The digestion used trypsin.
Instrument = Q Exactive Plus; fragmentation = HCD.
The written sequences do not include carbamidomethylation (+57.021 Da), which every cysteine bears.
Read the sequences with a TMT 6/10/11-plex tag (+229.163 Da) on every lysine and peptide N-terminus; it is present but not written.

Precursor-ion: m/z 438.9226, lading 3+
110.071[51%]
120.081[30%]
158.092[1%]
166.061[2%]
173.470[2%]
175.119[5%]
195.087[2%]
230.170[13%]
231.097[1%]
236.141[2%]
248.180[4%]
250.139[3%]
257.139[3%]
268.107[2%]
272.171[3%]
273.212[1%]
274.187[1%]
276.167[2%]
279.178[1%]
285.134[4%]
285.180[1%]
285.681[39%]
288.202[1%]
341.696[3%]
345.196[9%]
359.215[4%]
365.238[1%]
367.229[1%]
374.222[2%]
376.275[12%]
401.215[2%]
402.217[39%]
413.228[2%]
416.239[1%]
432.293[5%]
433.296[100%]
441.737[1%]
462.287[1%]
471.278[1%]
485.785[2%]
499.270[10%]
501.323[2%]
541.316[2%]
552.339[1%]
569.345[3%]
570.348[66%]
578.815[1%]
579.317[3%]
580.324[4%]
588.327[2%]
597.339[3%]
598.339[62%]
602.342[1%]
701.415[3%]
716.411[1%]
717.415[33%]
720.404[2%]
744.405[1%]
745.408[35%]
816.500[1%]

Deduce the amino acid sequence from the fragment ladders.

Since the precursor at m/z 438.9226 has charge 3+, its neutral mass is 1313.746 Da.

Starting from a proton (1.007), the b series reads from the N-terminus:
b1 345.196: +344.189 = D with the terminal +229.16
b2 402.217: +57.021 = G
b3 499.270: +97.053 = P
b4 598.339: +99.069 = V
b5 745.408: +147.069 = F
From the last b ion to the whole peptide (MH+ - H2O): 551.33 = an unresolved gap

That gives DGPVF{551.33}; these steps do not settle the rest.

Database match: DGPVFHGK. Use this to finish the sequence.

Gap 551.33 -> HGK(+229.16) (551.338)
Whole peptide: calculated 1313.750 Da, measured 1313.746.

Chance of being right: 0.99
Fragment annotation: 110.071 [Imm-H], 120.081 [Imm-F], 195.087 [internal HG], 230.170 [intact tag], 257.139 [internal FH-CO], 285.134 [internal FH], 285.681 [y3++], 345.196 [b1], 359.215 [y4++], 374.222 [a2], 376.275 [y1], 401.215 [internal GPVF], 402.217 [b2], 433.296 [y2], 441.737 [b6++], 471.278 [a3], 485.785 [y7++], 499.270 [b3], 580.324 [b4-H2O], 598.339 [b4], 717.415 [a5], 745.408 [b5]